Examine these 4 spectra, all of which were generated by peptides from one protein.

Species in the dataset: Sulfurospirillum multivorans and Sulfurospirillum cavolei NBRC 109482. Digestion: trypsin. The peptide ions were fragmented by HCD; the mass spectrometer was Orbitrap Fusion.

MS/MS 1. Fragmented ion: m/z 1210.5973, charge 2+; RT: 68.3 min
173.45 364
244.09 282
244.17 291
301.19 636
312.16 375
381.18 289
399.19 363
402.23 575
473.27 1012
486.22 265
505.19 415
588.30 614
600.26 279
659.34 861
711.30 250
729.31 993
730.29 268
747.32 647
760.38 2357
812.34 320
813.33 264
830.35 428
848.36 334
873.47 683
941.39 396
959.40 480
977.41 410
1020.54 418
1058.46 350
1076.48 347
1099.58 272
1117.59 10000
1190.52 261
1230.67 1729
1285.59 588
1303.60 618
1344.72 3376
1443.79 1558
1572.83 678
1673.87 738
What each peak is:
y2 244.17
y3 301.19
y4 402.23
y5 473.27
y6 588.30
y7 659.34
y8 760.38
y9 873.47
y10 1020.54
y11 1117.59
y12 1230.67
y13 1344.72
y14 1443.79
y15 1572.83
y16 1673.87
b7 747.32
b8 848.36
b9 977.41
b10 1076.48
b11 1190.52
b12 1303.60
y11-H2O 1099.58
b3-H2O 312.16
b4-H2O 399.19
b5-H2O 486.22
b6-H2O 600.26
b7-H2O 729.31
b7-NH3 730.29
b8-H2O 830.35
b9-H2O 959.40
b10-H2O 1058.46
b12-H2O 1285.59
internal-NE 244.09
Interpretation: ELSSSNETEVNLPFITADATGPK
Certainty: very strong

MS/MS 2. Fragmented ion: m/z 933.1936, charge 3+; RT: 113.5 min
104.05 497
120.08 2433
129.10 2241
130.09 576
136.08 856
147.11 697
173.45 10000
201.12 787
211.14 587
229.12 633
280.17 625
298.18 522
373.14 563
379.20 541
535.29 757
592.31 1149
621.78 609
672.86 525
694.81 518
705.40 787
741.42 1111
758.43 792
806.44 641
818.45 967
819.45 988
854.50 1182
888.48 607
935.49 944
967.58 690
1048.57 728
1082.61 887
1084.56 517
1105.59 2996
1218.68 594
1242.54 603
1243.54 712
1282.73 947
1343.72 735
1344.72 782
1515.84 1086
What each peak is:
y1 147.11
y3 379.20
y5 535.29
y6 592.31
y7 705.40
y8 806.44
y9 935.49
y10 1048.57
y11 1105.59
y12 1218.68
y15 1515.84
y15++ 758.43
b7 741.42
b8 854.50
b9 967.58
b10 1082.61
b12 1282.73
y1-H2O 129.10
y1-NH3 130.09
internal-VTP-H2O 280.17
internal-VTP 298.18
immonium M 104.05
Interpretation: GDVKDILLLDVTPLSLGIETLGGVMTK
Certainty: very strong

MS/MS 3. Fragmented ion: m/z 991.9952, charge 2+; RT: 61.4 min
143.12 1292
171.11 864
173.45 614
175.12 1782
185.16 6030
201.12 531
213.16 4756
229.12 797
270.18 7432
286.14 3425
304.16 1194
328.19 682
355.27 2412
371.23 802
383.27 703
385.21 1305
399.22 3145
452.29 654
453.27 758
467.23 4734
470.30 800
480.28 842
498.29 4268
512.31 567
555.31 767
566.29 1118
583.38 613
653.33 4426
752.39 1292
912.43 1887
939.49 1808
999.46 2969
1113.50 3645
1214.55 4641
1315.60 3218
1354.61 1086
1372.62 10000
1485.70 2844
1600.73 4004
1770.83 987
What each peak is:
y1 175.12
y2 304.16
y3 467.23
y4 566.29
y5 653.33
y6 752.39
y7 912.43
y8 999.46
y9 1113.50
y10 1214.55
y11 1315.60
y12 1372.62
y13 1485.70
y14 1600.73
y16 1770.83
b2 213.16
b3 270.18
b4 383.27
b5 498.29
y12-H2O 1354.61
b5-H2O 480.28
a2 185.16
a4 355.27
a5 470.30
internal-IG-CO 143.12
internal-IG 171.11
internal-ID-CO 201.12
internal-ID 229.12
internal-GID 286.14
internal-IGID 399.22
Interpretation: VIGIDLGTTNSC(+57.02)VSVYER
Certainty: very strong

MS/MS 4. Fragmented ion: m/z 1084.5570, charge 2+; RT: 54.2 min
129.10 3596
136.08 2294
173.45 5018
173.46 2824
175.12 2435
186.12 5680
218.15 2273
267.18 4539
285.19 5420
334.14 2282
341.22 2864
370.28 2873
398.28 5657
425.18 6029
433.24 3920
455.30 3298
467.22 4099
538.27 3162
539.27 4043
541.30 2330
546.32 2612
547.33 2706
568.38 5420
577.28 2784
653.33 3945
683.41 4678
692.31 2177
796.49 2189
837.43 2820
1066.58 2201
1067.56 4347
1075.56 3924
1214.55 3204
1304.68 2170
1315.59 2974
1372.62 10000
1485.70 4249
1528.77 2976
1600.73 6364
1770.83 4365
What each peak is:
y1 175.12
y3 467.22
y5 653.33
y10 1214.55
y11 1315.59
y12 1372.62
y13 1485.70
y14 1600.73
y16 1770.83
b2 186.12
b3 285.19
b4 398.28
b5 455.30
b6 568.38
b7 683.41
b8 796.49
b3-H2O 267.18
a4 370.28
p-H2O++ 1075.56
immonium Y 136.08
Interpretation: GKVIGIDLGTTNSC(+57.02)VSVYER
Certainty: very strong
Likely interfering peptide: LVQAEVSHANILSIDTEEAK [z=2] - y2 218.15, b3 341.22, b5 541.30, y5 577.28, y6 692.31

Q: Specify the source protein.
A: Chaperone protein DnaK (dnaK, A0AA86AMD5, Sulfurospirillum multivorans).

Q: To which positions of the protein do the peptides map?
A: GKVIGIDLGTTNSCVSVYER (2-21), VIGIDLGTTNSCVSVYER (4-21), ELSSSNETEVNLPFITADATGPK (266-288), GDVKDILLLDVTPLSLGIETLGGVMTK (378-404).

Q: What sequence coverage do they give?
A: 70 of 628 amino acid residues (11%).